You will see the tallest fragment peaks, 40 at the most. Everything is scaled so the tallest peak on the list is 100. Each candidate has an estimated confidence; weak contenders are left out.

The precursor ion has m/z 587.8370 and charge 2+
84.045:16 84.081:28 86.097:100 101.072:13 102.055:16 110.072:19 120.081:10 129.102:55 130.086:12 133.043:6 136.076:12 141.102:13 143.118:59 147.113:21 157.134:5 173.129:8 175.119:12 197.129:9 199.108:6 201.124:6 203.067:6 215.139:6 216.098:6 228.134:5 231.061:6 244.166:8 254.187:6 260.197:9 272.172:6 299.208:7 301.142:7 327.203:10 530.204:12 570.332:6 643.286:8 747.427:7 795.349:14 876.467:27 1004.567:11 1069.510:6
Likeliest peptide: (+57.02)-LKETAESVLK, good
Molecular formula: C51H91N13O18; Bond coverage: 5 of 9; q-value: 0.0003; From protein: Heat shock 70 kDa protein 4 (Hspa4, Q61316); Position in protein: 125-134; Taxon: Mus musculus; Precursor neutral mass: 1173.659 Da; Order not shown by the fragments: T4-V8
Assigned peaks:
84.045 16 immonium E-H2O
84.081 28 immonium K-NH3
86.097 100 immonium L/I
101.072 13 n/a
102.055 16 immonium E
110.072 19 n/a
120.081 10 n/a
129.102 55 y_1-H2O
130.086 12 y_1-NH3
133.043 6 n/a
136.076 12 n/a
141.102 13 n/a
143.118 59 a_1
147.113 21 y_1
157.134 5 n/a
173.129 8 n/a
175.119 12 n/a
197.129 9 n/a
199.108 6 n/a
201.124 6 n/a
203.067 6 n/a
215.139 6 n/a
216.098 6 n/a
228.134 5 n/a
231.061 6 n/a
244.166 8 n/a
254.187 6 n/a
260.197 9 y_2
272.172 6 n/a
299.208 7 b_2
301.142 7 n/a
327.203 10 n/a
530.204 12 n/a
570.332 6 n/a
643.286 8 n/a
747.427 7 y_7
795.349 14 n/a
876.467 27 y_8
1004.567 11 y_9
1069.510 6 n/a

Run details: Sample species: Mus musculus. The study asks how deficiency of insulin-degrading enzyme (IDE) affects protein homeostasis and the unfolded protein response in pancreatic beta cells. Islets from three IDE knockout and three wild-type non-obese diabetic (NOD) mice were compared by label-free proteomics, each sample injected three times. Recorded for this sample: strain: NOD; material: pancreatic islets. The protease used was trypsin. The spectra were recorded on timsTOF. Charge deconvolution was applied to those fragments whose charge was readable.